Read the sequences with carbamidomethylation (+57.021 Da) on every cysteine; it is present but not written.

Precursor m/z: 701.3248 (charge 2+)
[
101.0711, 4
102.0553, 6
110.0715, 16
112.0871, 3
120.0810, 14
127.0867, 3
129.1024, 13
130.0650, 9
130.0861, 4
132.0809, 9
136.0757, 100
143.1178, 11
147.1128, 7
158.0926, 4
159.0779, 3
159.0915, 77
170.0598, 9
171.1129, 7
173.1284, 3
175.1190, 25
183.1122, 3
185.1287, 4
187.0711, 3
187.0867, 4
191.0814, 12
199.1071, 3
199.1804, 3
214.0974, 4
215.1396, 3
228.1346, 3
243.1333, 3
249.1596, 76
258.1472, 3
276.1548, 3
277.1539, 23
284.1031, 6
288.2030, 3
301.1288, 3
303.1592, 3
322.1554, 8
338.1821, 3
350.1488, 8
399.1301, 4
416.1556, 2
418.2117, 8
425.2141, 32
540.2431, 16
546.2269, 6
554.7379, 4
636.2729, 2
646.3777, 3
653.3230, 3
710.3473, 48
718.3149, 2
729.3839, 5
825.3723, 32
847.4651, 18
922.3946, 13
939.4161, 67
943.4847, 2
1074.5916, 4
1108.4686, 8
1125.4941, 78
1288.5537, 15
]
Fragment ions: imm Y = 136.0757, y9+ = 1125.4941, imm W = 159.0915, a2+ = 249.1596, y8+ = 939.4161, y6+ = 710.3473, y3+ = 425.2141, y7+ = 825.3723, y1+ = 175.1190, b2+ = 277.1539, y4+ = 540.2431, y10+ = 1288.5537, y8-NH3+ = 922.3946, internal GL-CO = 143.1178, internal YW-CO = 322.1554, y9-NH3+ = 1108.4686, internal YW = 350.1488, internal GL = 171.1129, y9-NH3++ = 554.7379, y1-NH3+ = 158.0926, y5+ = 653.3230, y2+ = 338.1821, imm R-NH3 = 112.0871, internal WN = 301.1288, y10-NH3++ = 636.2729, internal WND = 416.1556
Potential peptides:
1) IYWNDGLDSYR [secure, 99%]
Theoretical neutral mass: 1400.6361 Da | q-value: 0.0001 | Source protein: 3'-phosphoadenosine 5'-phosphosulfate synthase 1 (papss1, B3DJF3) | Location: 387-397 | Species: Danio rerio

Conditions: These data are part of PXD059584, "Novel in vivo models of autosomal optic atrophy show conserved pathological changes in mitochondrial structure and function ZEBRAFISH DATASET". The sample was prepared from Danio rerio. Conditions of this sample: material: larval heads. Digestion: trypsin. For these measurements the instrument was Q Exactive. Peaks come from MaxQuant's processed lists, in which most multiply charged fragments are given as 1+.